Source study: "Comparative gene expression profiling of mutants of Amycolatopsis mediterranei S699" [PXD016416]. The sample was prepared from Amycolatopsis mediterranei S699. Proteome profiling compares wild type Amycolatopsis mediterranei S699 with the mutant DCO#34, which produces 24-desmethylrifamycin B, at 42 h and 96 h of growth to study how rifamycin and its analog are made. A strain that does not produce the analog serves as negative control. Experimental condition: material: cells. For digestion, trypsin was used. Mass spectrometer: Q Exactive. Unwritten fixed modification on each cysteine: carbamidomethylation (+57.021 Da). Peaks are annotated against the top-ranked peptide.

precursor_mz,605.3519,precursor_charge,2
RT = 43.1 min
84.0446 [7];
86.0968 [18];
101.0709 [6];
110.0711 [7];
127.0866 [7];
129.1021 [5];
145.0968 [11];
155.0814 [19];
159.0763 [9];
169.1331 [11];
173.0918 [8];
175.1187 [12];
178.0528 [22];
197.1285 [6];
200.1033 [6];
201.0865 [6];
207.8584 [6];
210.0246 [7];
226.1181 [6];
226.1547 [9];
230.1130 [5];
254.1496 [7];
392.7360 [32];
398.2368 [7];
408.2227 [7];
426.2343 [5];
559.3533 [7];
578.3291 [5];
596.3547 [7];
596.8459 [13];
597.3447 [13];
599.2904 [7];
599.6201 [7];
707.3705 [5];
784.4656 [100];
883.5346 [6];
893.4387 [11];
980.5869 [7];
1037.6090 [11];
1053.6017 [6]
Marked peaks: immonium Q-NH3 = 84.0446, immonium L/I = 86.0968, immonium Q = 101.0709, a2+ = 145.0968, b2-H2O+ = 155.0814, internal-PV-CO = 169.1331, b2+ = 173.0918, y1+ = 175.1187, internal-PV = 197.1285, internal-QA = 200.1033, internal-PQ = 226.1181, b3+ = 230.1130, internal-GPV = 254.1496, y7++ = 392.7360, a5+ = 398.2368, b5-H2O+ = 408.2227, b5+ = 426.2343, y5+ = 559.3533, y7+ = 784.4656, y8+ = 883.5346, y9+ = 980.5869, y10+ = 1037.6090
What it could be:
1. TAGPVPQAVTLR	high, 99%
PTMs: none; Matched intensity: 67%; Backbone bonds with an ion: 6 of 11; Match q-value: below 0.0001; Source protein: Peroxidase (RAM_36120, A0A9R0P3U6); Order taken from the database: T1-A2, P6-Q7, A8-L11